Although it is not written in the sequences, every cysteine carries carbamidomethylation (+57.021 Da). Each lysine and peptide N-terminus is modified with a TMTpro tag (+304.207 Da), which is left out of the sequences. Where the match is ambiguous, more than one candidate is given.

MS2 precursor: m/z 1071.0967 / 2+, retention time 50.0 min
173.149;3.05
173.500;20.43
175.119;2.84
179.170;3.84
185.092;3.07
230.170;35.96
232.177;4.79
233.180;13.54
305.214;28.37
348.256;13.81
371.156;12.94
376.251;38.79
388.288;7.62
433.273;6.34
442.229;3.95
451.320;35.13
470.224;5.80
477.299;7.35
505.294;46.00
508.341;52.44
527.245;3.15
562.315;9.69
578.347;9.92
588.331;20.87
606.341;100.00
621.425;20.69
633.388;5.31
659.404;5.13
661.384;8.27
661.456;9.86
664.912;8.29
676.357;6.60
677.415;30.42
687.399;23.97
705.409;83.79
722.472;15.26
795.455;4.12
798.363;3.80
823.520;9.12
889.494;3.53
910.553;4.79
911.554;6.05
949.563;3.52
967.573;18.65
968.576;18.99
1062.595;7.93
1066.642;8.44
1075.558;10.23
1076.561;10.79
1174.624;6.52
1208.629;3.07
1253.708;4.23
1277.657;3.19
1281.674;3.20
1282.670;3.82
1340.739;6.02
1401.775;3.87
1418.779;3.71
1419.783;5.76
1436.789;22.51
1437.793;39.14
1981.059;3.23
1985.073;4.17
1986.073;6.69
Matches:
1) AETVPSGEVGSTTLGK | 99%
Elemental formula: C80[13C]14H159N19[15N]4O32; Calculated monoisotopic mass: 2140.1873 Da; Bond coverage: 13 of 15; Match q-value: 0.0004; From protein: G protein-regulated inducer of neurite outgrowth 1 (Gprin1, A0A8I6AJM0); Residues the ladder does not order: P5-S6, G7-E8
Identified fragments: 451.32 y1, 508.34 y2, 621.43 y3, 722.47 y4, 823.52 y5, 910.55 y6, 967.57 y7, 1066.64 y8, 1436.79 y12, 376.25 b1, 505.29 b2, 606.34 b3, 705.41 b4, 889.49 b6, 1075.56 b8, 1174.62 b9, 949.56 y7-H2O, 1418.78 y12-H2O, 588.33 b3-H2O, 687.40 b4-H2O, 348.26 a1, 477.30 a2, 578.35 a3, 677.42 a4, 1062.60 prec-NH3^2, 185.09 internal-PS, 371.16 internal-PSGE, 470.22 internal-PSGEV, 527.25 internal-PSGEVG, 305.21 whole tag, 968.58 y7 M+1, 1076.56 b8 M+1, 1419.78 y12-H2O M+1, 1437.79 y12 M+1

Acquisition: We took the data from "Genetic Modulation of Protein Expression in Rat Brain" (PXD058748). The specimen is from Rattus norvegicus. Sample details: material: whole brain. Proteolysis was carried out with trypsin. Run on Orbitrap Fusion, fragmented with HCD.